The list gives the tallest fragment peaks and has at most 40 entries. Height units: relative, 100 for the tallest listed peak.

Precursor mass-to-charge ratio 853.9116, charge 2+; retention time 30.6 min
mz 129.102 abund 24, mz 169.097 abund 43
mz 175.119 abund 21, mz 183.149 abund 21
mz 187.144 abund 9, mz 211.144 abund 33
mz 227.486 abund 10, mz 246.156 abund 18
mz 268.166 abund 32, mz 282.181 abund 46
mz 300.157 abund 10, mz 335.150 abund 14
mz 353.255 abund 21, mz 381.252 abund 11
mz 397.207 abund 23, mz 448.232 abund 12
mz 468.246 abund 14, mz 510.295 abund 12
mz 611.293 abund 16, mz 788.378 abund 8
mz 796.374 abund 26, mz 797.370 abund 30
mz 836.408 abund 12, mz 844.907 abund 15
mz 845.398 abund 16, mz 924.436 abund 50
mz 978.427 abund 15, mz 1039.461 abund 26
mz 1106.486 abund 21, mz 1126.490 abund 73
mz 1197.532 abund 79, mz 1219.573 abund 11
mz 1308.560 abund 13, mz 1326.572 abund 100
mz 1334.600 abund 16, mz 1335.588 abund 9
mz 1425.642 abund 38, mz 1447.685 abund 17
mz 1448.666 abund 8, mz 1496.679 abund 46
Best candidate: MKLDIQC(+57.02)EQLSDAR
Conf.: 0.99
Modified residues: carbamidomethylation on C7
Molecular formula: C69H119N21O25S2
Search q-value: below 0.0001
Source protein: Ribonuclease inhibitor (RNH1, A0AAA9SSX1)
Position in protein: 75-88
Protein's organism: Bos taurus
Order not fixed by the main ion series: M1-K2, C7-D12
Peak assignments: 175.12 [y1], 246.16 [y2], 844.91 [p-H2O^2], 845.40 [p-NH3^2], 978.43 [y8], 1106.49 [y9], 1219.57 [y10], 1334.60 [y11], 1447.69 [y12]

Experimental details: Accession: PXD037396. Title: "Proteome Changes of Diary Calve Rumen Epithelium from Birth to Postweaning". Species sampled: Bos taurus. The sample: strain: Holstein; material: rumen epithelium. Protease used: trypsin. Fragment spectra were generated by HCD and measured on Q Exactive HF.